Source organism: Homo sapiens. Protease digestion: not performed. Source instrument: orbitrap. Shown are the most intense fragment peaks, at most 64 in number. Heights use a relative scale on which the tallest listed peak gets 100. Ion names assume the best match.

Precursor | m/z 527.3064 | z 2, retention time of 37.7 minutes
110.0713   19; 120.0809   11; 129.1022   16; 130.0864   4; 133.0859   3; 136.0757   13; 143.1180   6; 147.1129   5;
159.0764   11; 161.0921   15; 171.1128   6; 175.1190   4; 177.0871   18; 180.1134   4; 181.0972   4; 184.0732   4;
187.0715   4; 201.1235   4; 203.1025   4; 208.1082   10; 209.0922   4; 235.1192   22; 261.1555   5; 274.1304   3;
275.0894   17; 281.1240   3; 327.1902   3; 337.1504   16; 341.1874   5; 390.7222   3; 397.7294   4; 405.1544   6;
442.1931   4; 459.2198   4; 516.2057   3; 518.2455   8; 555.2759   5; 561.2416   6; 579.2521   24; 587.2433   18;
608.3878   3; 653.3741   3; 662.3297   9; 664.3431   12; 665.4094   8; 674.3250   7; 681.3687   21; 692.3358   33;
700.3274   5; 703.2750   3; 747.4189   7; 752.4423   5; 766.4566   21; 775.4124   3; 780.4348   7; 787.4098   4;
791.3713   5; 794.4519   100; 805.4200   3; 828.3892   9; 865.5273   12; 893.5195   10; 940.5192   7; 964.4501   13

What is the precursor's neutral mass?
The value is 1052.598 Da, the product of (m/z − 1.00728) and 2.

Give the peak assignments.
161.0921 = y2, 940.5192 = y9, 608.3878 = b5, 665.4094 = b6, 794.4519 = b7, 397.7294 = b7++, 893.5195 = b8, 766.4566 = a7, 865.5273 = a8, 681.3687 = int(PRQLGE)

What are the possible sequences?
1. IPRQLGEVAA, confident, 99%

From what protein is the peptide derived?
Utrophin (UTRN, P46939), residues 3001 to 3010.

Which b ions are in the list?
b5, b6, b7 and b8.

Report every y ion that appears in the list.
y2 and y9.

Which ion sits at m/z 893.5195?
The peak at m/z 893.5195 belongs to b8, i.e. the first 8 residues (IPRQLGEV), charge 1+.